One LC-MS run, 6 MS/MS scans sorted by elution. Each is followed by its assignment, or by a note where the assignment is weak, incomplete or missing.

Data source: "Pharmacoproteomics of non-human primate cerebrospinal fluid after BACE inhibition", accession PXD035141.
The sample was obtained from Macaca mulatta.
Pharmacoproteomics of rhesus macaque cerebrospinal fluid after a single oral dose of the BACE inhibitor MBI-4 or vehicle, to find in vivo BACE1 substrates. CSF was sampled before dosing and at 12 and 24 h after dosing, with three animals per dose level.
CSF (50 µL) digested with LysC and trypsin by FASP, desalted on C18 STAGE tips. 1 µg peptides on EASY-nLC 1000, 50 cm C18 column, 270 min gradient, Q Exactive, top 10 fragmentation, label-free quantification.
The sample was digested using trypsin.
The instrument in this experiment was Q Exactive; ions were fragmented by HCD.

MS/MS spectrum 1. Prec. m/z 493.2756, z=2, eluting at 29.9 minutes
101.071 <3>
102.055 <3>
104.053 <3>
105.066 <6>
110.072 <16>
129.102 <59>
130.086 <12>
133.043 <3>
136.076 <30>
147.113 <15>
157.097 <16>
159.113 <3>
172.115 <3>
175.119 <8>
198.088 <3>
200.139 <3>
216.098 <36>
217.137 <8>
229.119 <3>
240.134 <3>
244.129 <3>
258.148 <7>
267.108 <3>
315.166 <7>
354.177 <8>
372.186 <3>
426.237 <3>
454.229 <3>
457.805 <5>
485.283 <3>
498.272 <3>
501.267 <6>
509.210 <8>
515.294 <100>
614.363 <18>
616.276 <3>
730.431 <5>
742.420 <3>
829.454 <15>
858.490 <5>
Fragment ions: y1 = 175.119 | y5 = 515.294 | y5 2+ = 258.148 | y6 = 614.363 | y7 = 742.420 | y8 = 829.454 | b2 = 157.097 | b3 = 244.129 | b4 = 372.186 | y5-NH3 = 498.272 | b4-H2O = 354.177 | b5-NH3 = 454.229 | a2 = 129.102 | int(SQ-H2O) = 198.088 | int(SQ) = 216.098 | int(VSQ) = 315.166 | int(QVPT) = 426.237 | Imm-Q = 101.071
Best hit: GVSQVPTAAR
P(correct): 99%
Could also be: n/a
Mods: none
Share of listed intensity explained: 67%
Bond coverage: 5 of 9

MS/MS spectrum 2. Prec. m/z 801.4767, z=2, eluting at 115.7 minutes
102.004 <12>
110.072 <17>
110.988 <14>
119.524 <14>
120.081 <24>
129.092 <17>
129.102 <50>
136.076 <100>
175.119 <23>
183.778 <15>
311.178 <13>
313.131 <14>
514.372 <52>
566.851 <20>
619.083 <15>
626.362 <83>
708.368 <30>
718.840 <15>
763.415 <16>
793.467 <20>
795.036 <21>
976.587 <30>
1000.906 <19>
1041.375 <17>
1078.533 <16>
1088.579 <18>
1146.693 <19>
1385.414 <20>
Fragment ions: y1 = 175.119 | y4 = 514.372 | y8 = 976.587 | b6 = 626.362 | b7 = 763.415 | b10 = 1088.579 | Imm-H = 110.072
Best hit: RLLAGDHPIDLLLR
P(correct): 90%
Could also be: n/a
Mods: none
Share of listed intensity explained: 33%
Bond coverage: 4 of 13

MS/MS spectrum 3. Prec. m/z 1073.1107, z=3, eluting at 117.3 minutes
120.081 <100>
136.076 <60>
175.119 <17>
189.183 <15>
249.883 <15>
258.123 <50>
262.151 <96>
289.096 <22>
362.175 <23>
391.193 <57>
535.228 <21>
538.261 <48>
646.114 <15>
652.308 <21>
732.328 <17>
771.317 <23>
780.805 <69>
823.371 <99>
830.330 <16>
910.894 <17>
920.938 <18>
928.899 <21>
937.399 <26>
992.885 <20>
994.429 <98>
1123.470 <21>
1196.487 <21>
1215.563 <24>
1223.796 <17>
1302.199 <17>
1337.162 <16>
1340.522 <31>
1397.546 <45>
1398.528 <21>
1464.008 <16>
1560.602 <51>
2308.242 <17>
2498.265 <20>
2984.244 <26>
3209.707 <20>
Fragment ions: y1 = 175.119 | y2 = 262.151 | y3 = 391.193 | y4 = 538.261 | y5 = 652.308 | y7 = 823.371 | y8 = 937.399 | y9 = 994.429 | y10 = 1123.470 | y12 = 1340.522 | y13 = 1397.546 | y14 = 1560.602 | y14 2+ = 780.805 | y15 2+ = 830.330 | b2 = 258.123 | b4 = 535.228 | b10 = 1196.487 | int(QC[Carbamidomethyl]) = 289.096 | Imm-F = 120.081 | Imm-Y = 136.076
Best hit: WAYNSQTGQC[Carbamidomethyl]QSFVYGGC[Carbamidomethyl]EGNGNNFESR
P(correct): 99%
Could also be: n/a
Mods: carbamidomethylation on C10 and carbamidomethylation on C18
Share of listed intensity explained: 72%
Bond coverage: 16 of 27

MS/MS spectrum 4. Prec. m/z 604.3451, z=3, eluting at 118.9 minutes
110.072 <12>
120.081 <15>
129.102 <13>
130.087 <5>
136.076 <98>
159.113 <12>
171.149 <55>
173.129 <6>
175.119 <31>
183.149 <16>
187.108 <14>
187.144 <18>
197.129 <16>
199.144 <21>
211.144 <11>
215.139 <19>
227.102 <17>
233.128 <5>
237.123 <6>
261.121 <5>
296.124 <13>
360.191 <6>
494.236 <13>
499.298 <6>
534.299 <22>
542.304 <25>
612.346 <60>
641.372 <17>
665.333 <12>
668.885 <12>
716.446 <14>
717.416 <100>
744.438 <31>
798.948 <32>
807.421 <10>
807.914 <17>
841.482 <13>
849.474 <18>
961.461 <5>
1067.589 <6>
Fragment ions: none
Best hit: unidentified

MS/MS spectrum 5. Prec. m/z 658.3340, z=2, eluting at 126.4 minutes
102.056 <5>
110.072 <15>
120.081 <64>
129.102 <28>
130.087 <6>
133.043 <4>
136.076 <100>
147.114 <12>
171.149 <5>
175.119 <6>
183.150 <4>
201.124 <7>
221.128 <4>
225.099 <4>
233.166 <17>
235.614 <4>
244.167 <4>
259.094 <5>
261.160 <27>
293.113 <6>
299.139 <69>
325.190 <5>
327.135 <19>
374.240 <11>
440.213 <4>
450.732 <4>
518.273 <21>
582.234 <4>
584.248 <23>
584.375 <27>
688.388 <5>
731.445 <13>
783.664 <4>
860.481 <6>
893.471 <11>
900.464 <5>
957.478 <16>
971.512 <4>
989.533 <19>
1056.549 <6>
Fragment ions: y1 = 147.114 | y3 = 374.240 | y5 = 584.375 | y6 = 731.445 | y7 = 860.481 | y8 = 989.533 | b2 = 327.135 | y1-H2O = 129.102 | y1-NH3 = 130.087 | y8-H2O = 971.512 | a2 = 299.139 | int(EE) = 259.094 | int(YE) = 293.113 | int(PIN) = 325.190 | Imm-E = 102.056 | Imm-F = 120.081 | Imm-Y = 136.076
Best hit: YYEEFPINLK
P(correct): 99%
Could also be: n/a
Mods: none
Share of listed intensity explained: 67%
Bond coverage: 6 of 9

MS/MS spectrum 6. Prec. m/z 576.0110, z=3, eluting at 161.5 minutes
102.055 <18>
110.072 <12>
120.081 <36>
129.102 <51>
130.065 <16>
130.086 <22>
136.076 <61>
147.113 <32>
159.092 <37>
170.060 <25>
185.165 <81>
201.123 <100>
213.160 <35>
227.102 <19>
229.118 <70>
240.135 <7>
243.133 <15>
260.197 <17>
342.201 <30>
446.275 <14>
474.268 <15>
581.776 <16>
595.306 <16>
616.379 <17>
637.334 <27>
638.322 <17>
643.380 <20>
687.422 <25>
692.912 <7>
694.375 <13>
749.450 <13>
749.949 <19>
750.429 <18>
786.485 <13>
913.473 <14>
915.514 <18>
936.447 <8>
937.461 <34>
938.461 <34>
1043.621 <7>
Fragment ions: y1 = 147.113 | y2 = 260.197 | y3 = 446.275 | y5 = 616.379 | y6 = 687.422 | y7 = 786.485 | y9 = 1043.621 | y11 2+ = 643.380 | y12 2+ = 692.912 | y13 2+ = 749.450 | b2 = 229.118 | b3 = 342.201 | y1-H2O = 129.102 | y1-NH3 = 130.086 | a2 = 201.123 | int(LV-CO) = 185.165 | int(LV) = 213.160 | int(EL) = 243.133 | Imm-E = 102.055 | Imm-W = 159.092 | y13 2+ 13C = 749.949
Best hit: VELVLEKEVAGLWIK
P(correct): 99%
Could also be: n/a
Mods: none
Share of listed intensity explained: 61%
Bond coverage: 10 of 14